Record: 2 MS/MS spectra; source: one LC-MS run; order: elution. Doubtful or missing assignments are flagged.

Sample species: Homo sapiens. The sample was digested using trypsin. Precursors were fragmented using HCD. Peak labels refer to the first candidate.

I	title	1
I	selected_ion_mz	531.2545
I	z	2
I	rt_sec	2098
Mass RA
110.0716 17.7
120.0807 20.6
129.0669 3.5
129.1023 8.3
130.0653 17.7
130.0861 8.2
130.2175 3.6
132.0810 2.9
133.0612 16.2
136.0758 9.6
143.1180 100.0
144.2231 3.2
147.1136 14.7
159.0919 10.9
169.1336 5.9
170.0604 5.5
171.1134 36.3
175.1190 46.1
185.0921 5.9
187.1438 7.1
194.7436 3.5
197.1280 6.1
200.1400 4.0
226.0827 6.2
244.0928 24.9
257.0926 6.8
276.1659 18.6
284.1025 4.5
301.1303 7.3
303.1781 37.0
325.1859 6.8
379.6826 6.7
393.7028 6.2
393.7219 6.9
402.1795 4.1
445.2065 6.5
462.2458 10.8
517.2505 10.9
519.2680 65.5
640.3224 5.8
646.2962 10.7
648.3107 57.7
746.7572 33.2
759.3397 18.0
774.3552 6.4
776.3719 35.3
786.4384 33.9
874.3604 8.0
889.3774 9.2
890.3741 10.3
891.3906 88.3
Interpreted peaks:
mz,ion
175.1190,y1 +R
276.1659,y2 +T
462.2458,y3 +W
519.2680,y4 +G
648.3107,y5 +E
776.3719,y6 +Q
891.3906,y7 +D
171.1134,b2 +GL
759.3397,y6-NH3
379.6826,y6-H2O++
874.3604,y7-NH3
143.1180,a2
244.0928,internal DQ
159.0919,imm. W
Putative peptide: GLDQEGWTR (near certain, 99%)

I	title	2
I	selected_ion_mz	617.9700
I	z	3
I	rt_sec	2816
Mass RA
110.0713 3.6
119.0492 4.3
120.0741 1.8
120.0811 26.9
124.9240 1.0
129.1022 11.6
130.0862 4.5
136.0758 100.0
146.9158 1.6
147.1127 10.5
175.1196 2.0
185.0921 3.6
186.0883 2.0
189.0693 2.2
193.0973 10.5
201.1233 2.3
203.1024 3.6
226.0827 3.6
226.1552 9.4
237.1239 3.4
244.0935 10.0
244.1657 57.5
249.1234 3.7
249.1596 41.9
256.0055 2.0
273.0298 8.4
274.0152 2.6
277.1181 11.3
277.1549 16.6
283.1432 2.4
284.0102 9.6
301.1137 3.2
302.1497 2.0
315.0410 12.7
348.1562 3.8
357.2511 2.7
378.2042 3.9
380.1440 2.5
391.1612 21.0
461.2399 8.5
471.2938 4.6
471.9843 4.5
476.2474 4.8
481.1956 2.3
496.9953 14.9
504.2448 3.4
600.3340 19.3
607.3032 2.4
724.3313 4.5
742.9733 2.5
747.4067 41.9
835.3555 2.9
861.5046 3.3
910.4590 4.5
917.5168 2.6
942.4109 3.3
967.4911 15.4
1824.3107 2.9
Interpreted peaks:
mz,ion
147.1127,y1 +K
244.1657,y2 +P
357.2511,y3 +I
471.2938,y4 +N
600.3340,y5 +E
747.4067,y6 +F
910.4590,y7 +Y
967.4911,y8 +G
277.1549,b2 +YL
378.2042,b3 +T
129.1022,y1-H2O
130.0862,y1-NH3
226.1552,y2-H2O
461.2399,b4-H2O
249.1596,a2
185.0921,internal TT-H2O
186.0883,internal QG
203.1024,internal TT
226.0827,internal EN-H2O
244.0935,internal EN
249.1234,internal FE-CO
277.1181,internal FE
391.1612,internal FEN
504.2448,internal FENI
120.0811,imm. F
136.0758,imm. Y
Putative peptide: YLTTYNQGYFENIPK as its M+1 isotope (likely, 75%); YLTTYN(+0.98)QGYFENIPK (long shot, 10%); YLTTYNQ(+0.98)GYFENIPK (long shot, 5%)